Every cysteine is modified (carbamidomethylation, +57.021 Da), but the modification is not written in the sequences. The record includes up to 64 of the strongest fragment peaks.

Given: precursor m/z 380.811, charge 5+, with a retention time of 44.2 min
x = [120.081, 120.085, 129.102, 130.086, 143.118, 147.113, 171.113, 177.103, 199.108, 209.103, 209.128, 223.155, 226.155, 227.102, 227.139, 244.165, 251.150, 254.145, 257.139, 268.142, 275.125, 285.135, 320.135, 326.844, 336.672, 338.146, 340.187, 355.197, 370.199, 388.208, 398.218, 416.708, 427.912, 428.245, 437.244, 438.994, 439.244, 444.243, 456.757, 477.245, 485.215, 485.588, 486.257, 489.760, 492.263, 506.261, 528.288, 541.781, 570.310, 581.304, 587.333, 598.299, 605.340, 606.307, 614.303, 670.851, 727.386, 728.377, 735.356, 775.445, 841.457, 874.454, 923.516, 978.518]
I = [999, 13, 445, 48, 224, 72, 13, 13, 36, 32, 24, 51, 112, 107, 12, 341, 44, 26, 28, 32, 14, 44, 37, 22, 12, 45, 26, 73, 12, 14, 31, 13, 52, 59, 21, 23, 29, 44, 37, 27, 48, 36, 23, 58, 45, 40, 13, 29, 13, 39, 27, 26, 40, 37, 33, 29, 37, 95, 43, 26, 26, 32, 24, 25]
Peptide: FGIKPEIHHIFHAEPK [99%]
Formula: C91H134N24O21; Theoretical neutral mass: 1899.0155 Da; Bond coverage: 9 of 15; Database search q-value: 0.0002; From protein: Dolichyl-diphosphooligosaccharide--protein glycosyltransferase subunit SWP1 (SWP1, Q02795); Residues: 174-189; Observed mass: 1899.019 Da; Stretches of unproven order: F1-I3, P5-H8, A13-E14
Peak labels: imm. F = 120.081 | y1-18 = 129.102 | y1-17 = 130.086 | int(GI-28) = 143.118 | y1 = 147.113 | int(GI) = 171.113 | a2 = 177.103 | int(PE-28) = 199.108 | int(HA) = 209.103 | int(IH-28) = 223.155 | y2-18 = 226.155 | int(PE) = 227.102 | y2-17 = 227.139 | y2 = 244.165 | int(IH) = 251.150 | int(FH-28) = 257.139 | int(HH) = 275.125 | int(FH) = 285.135 | int(HAE-18) = 320.135 | y8(3+) = 326.844 | int(HAE) = 338.146 | int(PEI) = 340.187 | y3-18 = 355.197 | int(IHH) = 388.208 | int(HIF) = 398.218 | y4 = 444.243 | int(PEIH) = 477.245 | int(FHAE) = 485.215 | y12(3+) = 485.588 | y8(2+) = 489.760 | y13(3+) = 528.288 | y5 = 581.304 | int(PEIHH) = 614.303 | int(PEIHHI) = 727.386 | y6 = 728.377 | y7 = 841.457 | y8 = 978.518

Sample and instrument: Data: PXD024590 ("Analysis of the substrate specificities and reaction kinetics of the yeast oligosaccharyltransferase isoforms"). organism=Saccharomyces cerevisiae. Sample details: strain: BY4742 derivative; material: purified oligosaccharyltransferase complex; genotype: OST3 complex only (ost6 deletion, OST3 overexpression, OST4-1D4 tag); extract: tryptic peptides, EndoH deglycosylated. The peptides result from digestion with trypsin. The spectra come from Q Exactive, and fragmentation was by HCD.